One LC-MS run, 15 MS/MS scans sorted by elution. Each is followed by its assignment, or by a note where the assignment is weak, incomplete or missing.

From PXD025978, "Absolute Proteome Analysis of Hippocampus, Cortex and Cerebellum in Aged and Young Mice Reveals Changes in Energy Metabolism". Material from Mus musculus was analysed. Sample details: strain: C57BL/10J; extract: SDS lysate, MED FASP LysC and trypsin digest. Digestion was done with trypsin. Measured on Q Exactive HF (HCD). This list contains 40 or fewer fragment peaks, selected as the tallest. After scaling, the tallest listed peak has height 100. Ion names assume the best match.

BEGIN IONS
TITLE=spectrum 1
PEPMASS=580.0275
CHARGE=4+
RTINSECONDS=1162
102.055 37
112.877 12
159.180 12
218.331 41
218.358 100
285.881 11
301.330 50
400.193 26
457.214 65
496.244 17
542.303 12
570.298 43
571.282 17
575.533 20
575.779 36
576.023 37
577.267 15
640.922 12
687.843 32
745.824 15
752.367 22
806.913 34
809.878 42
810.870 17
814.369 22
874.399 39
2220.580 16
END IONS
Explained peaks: {"687.84": "y11^2+", "752.37": "y12^2+", "809.88": "y13^2+", "874.40": "y14^2+", "400.19": "b3", "457.21": "b4", "570.30": "b5", "814.37": "b7", "542.30": "a5", "102.06": "imm E"}
Rank 1: RQN(deam)GIEDESHEYRPRTSNK
Posterior probability: 0.90
Calculated monoisotopic mass: 2316.0843 Da; Precursor mass error: -1.5 ppm; From protein: Protein furry homolog (Fry, E9Q8I9)

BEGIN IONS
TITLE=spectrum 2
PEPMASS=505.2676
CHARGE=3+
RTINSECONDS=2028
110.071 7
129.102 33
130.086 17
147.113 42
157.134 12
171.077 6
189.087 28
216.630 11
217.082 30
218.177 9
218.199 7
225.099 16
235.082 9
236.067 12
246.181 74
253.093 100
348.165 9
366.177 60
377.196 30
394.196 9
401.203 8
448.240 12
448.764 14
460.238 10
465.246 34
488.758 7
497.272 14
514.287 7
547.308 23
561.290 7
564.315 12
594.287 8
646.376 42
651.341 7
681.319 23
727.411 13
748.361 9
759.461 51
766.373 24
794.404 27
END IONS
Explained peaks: {"147.11": "y1", "460.24": "y4", "561.29": "y5", "394.20": "y7^2+", "727.41": "b7", "129.10": "y1-18", "130.09": "y1-17", "157.13": "a2"}
Rank 1: ALLRGSEPETPSEK
Posterior probability: 0.85
Calculated monoisotopic mass: 1512.7784 Da; Precursor mass error: +1.7 ppm; From protein: SRC kinase signaling inhibitor 1 (Srcin1, Q9QWI6)

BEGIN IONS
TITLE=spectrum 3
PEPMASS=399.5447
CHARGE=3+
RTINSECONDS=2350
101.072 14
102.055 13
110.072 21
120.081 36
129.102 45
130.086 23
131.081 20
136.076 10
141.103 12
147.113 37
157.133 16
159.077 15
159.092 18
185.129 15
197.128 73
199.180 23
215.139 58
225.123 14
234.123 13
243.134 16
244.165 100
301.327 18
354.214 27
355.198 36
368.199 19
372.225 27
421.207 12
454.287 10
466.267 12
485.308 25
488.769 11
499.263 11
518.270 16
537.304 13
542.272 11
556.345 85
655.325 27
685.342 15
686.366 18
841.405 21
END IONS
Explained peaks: {"518.27": "y5", "655.33": "y6", "841.41": "y7", "421.21": "y7^2+", "542.27": "y9^2+", "159.08": "y2-18", "199.18": "a2", "102.06": "imm E", "110.07": "imm H", "159.09": "imm W"}
Rank 1: LLEWHRANSA
Posterior probability: 0.80

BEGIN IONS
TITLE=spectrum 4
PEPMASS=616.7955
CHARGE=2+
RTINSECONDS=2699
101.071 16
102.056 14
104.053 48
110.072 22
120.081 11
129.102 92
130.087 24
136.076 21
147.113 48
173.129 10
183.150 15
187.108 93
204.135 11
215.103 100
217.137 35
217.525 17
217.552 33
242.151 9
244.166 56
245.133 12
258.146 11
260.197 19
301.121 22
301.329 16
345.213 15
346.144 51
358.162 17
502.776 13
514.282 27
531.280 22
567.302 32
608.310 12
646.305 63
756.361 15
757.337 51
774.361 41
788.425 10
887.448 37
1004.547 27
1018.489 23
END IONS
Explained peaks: {"147.11": "y1", "244.17": "y2", "345.21": "y3", "531.28": "y5", "646.31": "y6", "774.36": "y7", "887.45": "y8", "1018.49": "y9", "215.10": "b2", "346.14": "b3", "129.10": "y1-18", "130.09": "y1-17", "757.34": "y7-17", "187.11": "a2", "217.14": "int. ML-28", "242.15": "int. LQ", "245.13": "int. ML", "101.07": "imm Q", "102.06": "imm E", "104.05": "imm M"}
Rank 1: DVMLQN(deam)GETPK
Posterior probability: 0.99
Calculated monoisotopic mass: 1231.5755 Da; Precursor mass error: +0.8 ppm; From protein: Chromodomain-helicase-DNA-binding protein 4 (Chd4, Q6PDQ2)

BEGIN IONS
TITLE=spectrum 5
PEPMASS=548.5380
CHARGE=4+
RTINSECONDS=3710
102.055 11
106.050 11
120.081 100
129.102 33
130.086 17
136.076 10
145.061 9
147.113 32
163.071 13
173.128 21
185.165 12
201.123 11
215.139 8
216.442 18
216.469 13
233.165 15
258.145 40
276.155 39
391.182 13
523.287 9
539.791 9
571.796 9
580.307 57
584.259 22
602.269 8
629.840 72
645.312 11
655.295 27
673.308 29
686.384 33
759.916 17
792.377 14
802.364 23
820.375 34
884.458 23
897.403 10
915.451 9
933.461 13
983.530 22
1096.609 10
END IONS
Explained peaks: {"147.11": "y1", "276.16": "y2", "391.18": "y3", "523.29": "y10^2+", "580.31": "y11^2+", "629.84": "y12^2+", "686.38": "y13^2+", "759.92": "y14^2+", "602.27": "b5", "673.31": "b6", "820.38": "b7", "933.46": "b8", "129.10": "y1-18", "130.09": "y1-17", "258.15": "y2-18", "571.80": "y11-17^2+", "584.26": "b5-18", "655.30": "b6-18", "802.36": "b7-18", "915.45": "b8-18", "102.06": "a1", "645.31": "a6", "792.38": "a7", "120.08": "imm F"}
Rank 1: Q(deam)MRQGAFLVNTARGGLVDEK
Posterior probability: 0.80
Other possibilities: QMRQ(deam)GAFLVNTARGGLVDEK [0.05]
From protein: C-terminal-binding protein 1 (Ctbp1, O88712)

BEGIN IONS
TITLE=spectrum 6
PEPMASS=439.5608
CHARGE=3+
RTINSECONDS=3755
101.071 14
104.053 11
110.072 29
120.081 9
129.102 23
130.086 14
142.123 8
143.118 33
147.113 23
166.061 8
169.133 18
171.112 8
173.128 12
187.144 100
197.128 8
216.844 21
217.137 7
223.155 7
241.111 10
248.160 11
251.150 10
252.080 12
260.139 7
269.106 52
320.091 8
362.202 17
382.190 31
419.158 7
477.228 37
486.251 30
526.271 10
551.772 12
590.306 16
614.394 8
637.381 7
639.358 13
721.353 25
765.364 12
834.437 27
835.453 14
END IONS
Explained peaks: {"147.11": "y1", "248.16": "y2", "362.20": "y3", "477.23": "y4", "721.35": "y6", "834.44": "y7", "486.25": "y8^2+", "551.77": "y9^2+", "129.10": "y1-18", "130.09": "y1-17", "197.13": "b2-18", "187.14": "a2", "223.16": "int. HL-28", "241.11": "int. MH-28", "251.15": "int. HL", "269.11": "int. MH", "382.19": "int. IMH", "104.05": "imm M", "110.07": "imm H"}
Rank 1: TIMHLMIN(deam)NTK
Posterior probability: 0.95
Calculated monoisotopic mass: 1315.6628 Da; Precursor mass error: -1.7 ppm

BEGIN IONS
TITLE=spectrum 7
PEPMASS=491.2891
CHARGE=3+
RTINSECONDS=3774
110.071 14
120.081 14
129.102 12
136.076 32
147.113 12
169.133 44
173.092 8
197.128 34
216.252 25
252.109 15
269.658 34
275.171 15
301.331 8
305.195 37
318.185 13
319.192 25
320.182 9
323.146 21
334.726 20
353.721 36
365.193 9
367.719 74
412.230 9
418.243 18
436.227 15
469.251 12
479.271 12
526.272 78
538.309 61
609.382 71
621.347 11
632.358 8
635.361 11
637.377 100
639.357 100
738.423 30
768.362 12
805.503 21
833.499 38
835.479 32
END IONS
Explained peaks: {"147.11": "y1", "275.17": "y3", "412.23": "y4", "469.25": "y5", "526.27": "y6", "639.36": "y7", "320.18": "y7^2+", "738.42": "y8", "835.48": "y9", "418.24": "y9^2+", "538.31": "b5", "269.66": "b5^2+", "637.38": "b6", "319.19": "b6^2+", "367.72": "b7^2+", "833.50": "b8", "129.10": "y1-18", "609.38": "a6", "805.50": "a8", "169.13": "int. VP-28", "197.13": "int. VP", "252.11": "int. GGH", "323.15": "int. GGHA", "365.19": "int. IGGH", "110.07": "imm H"}
Rank 1: PARVNVPVIGGHAGK
Posterior probability: 0.99
Calculated monoisotopic mass: 1470.8419 Da; Precursor mass error: +2.4 ppm; From protein: Malate dehydrogenase, mitochondrial (Mdh2, P08249)

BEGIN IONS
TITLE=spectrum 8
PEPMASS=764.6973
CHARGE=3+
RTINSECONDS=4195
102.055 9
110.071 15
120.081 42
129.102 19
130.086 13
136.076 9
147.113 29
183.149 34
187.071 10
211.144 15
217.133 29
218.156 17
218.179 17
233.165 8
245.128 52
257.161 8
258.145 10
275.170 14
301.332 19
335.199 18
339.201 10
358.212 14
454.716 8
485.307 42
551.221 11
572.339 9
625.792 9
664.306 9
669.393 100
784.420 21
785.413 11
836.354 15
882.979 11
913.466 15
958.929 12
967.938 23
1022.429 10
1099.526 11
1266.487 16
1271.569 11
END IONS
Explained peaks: {"147.11": "y1", "275.17": "y2", "485.31": "y4", "572.34": "y5", "669.39": "y6", "335.20": "y6^2+", "784.42": "y7", "913.47": "y8", "1099.53": "y10", "1271.57": "y12", "967.94": "y19^2+", "245.13": "b2", "358.21": "b3", "454.72": "b9^2+", "625.79": "b13^2+", "129.10": "y1-18", "130.09": "y1-17", "257.16": "y2-18", "258.15": "y2-17", "958.93": "y19-18^2+", "217.13": "a2", "183.15": "int. PI-28", "187.07": "int. GE", "211.14": "int. PI", "339.20": "int. PIQ", "551.22": "int. PGHSGD", "102.06": "imm E", "110.07": "imm H", "120.08": "imm F"}
Rank 1: FPIPGHSGDLGDGEEDPSPIQK
Posterior probability: 0.99
Calculated monoisotopic mass: 2291.0706 Da; Precursor mass error: -0.2 ppm; From protein: Glutamate receptor-interacting protein 1 (Grip1, Q925T6)

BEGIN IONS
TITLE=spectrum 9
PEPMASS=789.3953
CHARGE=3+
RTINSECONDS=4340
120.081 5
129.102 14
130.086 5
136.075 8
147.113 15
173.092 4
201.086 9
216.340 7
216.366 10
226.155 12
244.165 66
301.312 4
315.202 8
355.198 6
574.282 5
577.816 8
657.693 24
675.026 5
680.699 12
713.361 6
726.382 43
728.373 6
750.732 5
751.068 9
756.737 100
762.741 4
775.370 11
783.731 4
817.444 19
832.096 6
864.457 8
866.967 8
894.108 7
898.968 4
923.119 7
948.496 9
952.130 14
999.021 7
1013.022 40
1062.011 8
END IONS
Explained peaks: {"147.11": "y1", "244.17": "y2", "817.44": "y7", "657.69": "y18^3+", "713.36": "y19^3+", "775.37": "b14^2+", "1062.01": "b19^2+", "129.10": "y1-18", "130.09": "y1-17", "226.16": "y2-18", "355.20": "y3-18", "726.38": "b14-98^2+", "866.97": "b17-98^2+", "948.50": "b18-98^2+", "1013.02": "b19-98^2+", "756.74": "p-98^3+", "574.28": "int. PLAYE", "136.08": "imm Y"}
Rank 1: LDS(ph)PTLSRARIGSDPLAYEPK
Posterior probability: 0.55
Other possibilities: LDSPTLS(ph)RARIGSDPLAYEPK [0.05]; LDSPTLSRARIGS(ph)DPLAYEPK [0.05]; LDSPT(ph)LSRARIGSDPLAYEPK [0.05]

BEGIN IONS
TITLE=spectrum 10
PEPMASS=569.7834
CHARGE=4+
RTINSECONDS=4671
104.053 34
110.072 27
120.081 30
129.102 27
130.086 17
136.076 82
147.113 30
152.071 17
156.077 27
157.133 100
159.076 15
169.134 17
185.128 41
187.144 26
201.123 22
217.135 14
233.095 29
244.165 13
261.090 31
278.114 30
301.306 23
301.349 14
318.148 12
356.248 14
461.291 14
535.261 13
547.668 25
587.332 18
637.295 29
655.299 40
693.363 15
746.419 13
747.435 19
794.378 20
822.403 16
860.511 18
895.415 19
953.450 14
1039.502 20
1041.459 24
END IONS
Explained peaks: {"156.08": "y1", "535.26": "y4", "794.38": "y7", "185.13": "b2", "822.40": "y15-18^2+", "157.13": "a2", "104.05": "imm M", "110.07": "imm H", "120.08": "imm F"}
Rank 1: ALMEAVSHVQAPFTSATHLEH
Posterior probability: 0.85
Calculated monoisotopic mass: 2275.1056 Da; Precursor mass error: -0.5 ppm; From protein: Brefeldin A-inhibited guanine nucleotide-exchange protein 1 (Arfgef1, G3X9K3)

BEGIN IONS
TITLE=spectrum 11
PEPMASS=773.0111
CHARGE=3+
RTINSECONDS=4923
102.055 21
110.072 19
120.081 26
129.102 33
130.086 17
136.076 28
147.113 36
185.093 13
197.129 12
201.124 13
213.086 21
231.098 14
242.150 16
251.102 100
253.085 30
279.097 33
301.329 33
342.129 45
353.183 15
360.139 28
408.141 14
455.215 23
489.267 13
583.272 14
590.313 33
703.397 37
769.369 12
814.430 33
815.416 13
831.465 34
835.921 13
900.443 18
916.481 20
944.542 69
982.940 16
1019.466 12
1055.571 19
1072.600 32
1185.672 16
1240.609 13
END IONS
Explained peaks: {"253.09": "y2", "1019.47": "y18^2+", "279.10": "b2", "408.14": "b3", "982.94": "b17^2+", "251.10": "a2", "102.06": "imm E", "110.07": "imm H", "120.08": "imm F", "136.08": "imm Y"}
Rank 1: DYEEYGPSICRHNPVFGVM(ox)S with an M+1 precursor
Posterior probability: 0.40

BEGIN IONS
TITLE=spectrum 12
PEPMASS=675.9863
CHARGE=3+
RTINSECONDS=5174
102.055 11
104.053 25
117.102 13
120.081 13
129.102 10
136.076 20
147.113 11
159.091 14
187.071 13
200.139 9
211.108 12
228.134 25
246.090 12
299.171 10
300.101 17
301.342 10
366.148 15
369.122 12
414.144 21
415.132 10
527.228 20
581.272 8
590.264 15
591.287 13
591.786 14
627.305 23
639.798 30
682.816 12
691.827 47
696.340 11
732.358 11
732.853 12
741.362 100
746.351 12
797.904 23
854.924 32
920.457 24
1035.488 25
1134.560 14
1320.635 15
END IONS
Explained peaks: {"147.11": "y1", "591.79": "y10^2+", "627.31": "y11^2+", "691.83": "y12^2+", "741.36": "y13^2+", "797.90": "y14^2+", "854.92": "y15^2+", "187.07": "b2", "129.10": "y1-18", "682.82": "y12-18^2+", "732.36": "y13-18^2+", "732.85": "y13-17^2+", "300.10": "b3-18", "414.14": "b4-18", "415.13": "b4-17", "527.23": "b5-18", "102.06": "a1", "200.14": "int. NI-28", "228.13": "int. NI", "246.09": "int. MN", "104.05": "imm M", "120.08": "imm F"}
Rank 1: EGMNIVEAMERFGSRN(deam)GK
Posterior probability: 0.40

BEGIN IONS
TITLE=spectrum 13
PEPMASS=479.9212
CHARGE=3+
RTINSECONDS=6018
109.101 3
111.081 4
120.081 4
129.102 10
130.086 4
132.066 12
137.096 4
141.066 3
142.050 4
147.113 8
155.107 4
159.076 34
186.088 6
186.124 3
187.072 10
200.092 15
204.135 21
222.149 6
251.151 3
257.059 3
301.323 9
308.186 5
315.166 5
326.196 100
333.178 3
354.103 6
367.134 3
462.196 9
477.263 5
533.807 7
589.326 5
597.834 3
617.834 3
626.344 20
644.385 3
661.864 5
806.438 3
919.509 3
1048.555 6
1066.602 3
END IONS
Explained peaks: {"147.11": "y1", "204.14": "y2", "333.18": "y3", "477.26": "y8^2+", "1066.60": "y9", "533.81": "y9^2+", "597.83": "y10^2+", "626.34": "y11^2+", "661.86": "y12^2+", "187.07": "b2", "129.10": "y1-18", "130.09": "y1-17", "186.12": "y2-18", "315.17": "y3-18", "589.33": "y10-17^2+", "617.83": "y11-17^2+", "159.08": "a2", "120.08": "imm F"}
Rank 1: N(deam)AGQIFRGFLEGK
Posterior probability: 0.98
Calculated monoisotopic mass: 1436.7412 Da; Precursor mass error: +0.4 ppm; From protein: Synaptojanin-1 (Synj1, Q8CHC4)

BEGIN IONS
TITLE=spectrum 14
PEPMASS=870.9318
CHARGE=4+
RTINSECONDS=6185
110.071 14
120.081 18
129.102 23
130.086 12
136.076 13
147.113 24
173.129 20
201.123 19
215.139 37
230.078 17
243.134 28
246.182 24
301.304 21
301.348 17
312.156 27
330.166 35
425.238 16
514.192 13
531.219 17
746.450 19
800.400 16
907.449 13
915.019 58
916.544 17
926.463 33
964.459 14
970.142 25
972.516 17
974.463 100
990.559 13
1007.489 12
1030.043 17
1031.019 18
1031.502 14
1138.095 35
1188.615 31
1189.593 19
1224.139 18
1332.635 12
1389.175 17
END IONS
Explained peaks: {"147.11": "y1", "246.18": "y2", "990.56": "y9", "915.02": "y17^2+", "1030.04": "y19^2+", "1138.10": "y21^2+", "1188.62": "y22^2+", "1224.14": "y23^2+", "907.45": "y26^3+", "1389.18": "y27^2+", "926.46": "y27^3+", "970.14": "y28^3+", "243.13": "b2", "330.17": "b3", "129.10": "y1-18", "130.09": "y1-17", "312.16": "b3-18", "425.24": "b4-18", "215.14": "a2", "173.13": "int. LS-28", "201.12": "int. LS", "120.08": "imm F"}
Rank 1: ELSLEMGGSEATSEDDPLQRTGSVFGGLVRDVK with an M+1 precursor
Posterior probability: 0.90
Calculated monoisotopic mass: 3478.6886 Da; From protein: Anion exchange protein 3 (Slc4a3, P16283)

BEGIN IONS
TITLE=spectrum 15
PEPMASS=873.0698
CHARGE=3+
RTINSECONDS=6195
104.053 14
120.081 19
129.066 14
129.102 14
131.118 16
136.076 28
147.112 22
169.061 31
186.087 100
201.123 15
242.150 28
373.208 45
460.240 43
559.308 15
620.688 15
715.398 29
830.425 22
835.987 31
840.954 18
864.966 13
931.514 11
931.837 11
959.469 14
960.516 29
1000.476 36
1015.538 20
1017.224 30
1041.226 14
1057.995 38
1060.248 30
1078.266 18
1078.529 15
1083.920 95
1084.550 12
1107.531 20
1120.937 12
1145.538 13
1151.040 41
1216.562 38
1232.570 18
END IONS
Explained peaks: {"147.11": "y1", "373.21": "y3", "460.24": "y4", "559.31": "y5", "715.40": "y7", "830.43": "y8", "959.47": "y9", "1145.54": "y11", "1232.57": "y12", "1000.48": "y18^2+", "1058.00": "y19^2+", "1107.53": "y20^2+", "1151.04": "y21^2+", "1216.56": "y22^2+", "186.09": "b2", "129.10": "y1-18", "169.06": "b2-17", "201.12": "int. LS", "104.05": "imm M", "120.08": "imm F", "136.08": "imm Y"}
Rank 1: GQMSVDGFMRYLSGEEN(deam)GVVSPEK
Posterior probability: 0.99
Calculated monoisotopic mass: 2616.1836 Da; Precursor mass error: +1.5 ppm